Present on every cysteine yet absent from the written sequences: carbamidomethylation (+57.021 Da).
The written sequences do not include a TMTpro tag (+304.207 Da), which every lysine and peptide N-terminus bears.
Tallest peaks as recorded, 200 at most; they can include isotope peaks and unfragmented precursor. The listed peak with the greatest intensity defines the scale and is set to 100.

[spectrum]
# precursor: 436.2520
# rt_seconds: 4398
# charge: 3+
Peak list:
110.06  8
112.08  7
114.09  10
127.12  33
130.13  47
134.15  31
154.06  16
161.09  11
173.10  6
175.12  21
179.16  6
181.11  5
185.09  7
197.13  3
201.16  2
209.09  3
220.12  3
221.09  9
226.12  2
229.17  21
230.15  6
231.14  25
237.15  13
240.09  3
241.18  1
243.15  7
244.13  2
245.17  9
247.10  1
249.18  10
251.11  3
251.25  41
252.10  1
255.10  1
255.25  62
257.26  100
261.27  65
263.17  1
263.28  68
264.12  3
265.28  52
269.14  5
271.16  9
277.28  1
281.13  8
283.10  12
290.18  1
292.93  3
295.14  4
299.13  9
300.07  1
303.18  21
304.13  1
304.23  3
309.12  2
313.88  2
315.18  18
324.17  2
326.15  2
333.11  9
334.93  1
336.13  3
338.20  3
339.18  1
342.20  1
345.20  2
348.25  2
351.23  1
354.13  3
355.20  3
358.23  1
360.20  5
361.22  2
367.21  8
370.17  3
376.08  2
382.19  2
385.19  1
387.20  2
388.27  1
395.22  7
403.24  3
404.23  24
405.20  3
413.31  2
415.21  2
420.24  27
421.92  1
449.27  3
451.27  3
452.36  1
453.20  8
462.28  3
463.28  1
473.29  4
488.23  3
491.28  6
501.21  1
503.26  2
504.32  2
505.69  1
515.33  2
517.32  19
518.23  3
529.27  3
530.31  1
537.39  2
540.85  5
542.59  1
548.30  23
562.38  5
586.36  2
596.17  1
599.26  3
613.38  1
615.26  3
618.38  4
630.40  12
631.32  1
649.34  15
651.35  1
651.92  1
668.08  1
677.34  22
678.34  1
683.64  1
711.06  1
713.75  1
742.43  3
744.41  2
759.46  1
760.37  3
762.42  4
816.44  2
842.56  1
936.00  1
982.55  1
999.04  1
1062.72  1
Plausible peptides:
1. DAGELITQR (highly likely)
PTMs: only the fixed ones; Chemical formula: C49[13C]7H96N14[15N]2O19; Share of listed intensity explained: 25%; Bonds covered: 8 of 8; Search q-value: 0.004; Observed mass: 1305.734 Da; Termini: one end was not made by the enzyme
Ion assignments: reporter = 130.13 | reporter = 127.12 | reporter = 134.15 | b1 = 420.24 | y3 = 404.23 | b3 = 548.30 | b4 = 677.34 | y1 = 175.12 | y2 = 303.18 | y4 = 517.32 | y5 = 630.40 | b2 = 491.28 | y3-NH3 = 387.20 | b4 iso1 = 678.34

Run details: Sample source (organism): Cricetulus griseus. Recorded for this sample: run type: fraction series; strain: CHO-K1 GS; material: cells; extract: tryptic peptides, high pH reversed-phase fraction; fraction: fraction 1. Digestion enzyme: trypsin. Data were collected on timsTOF Pro.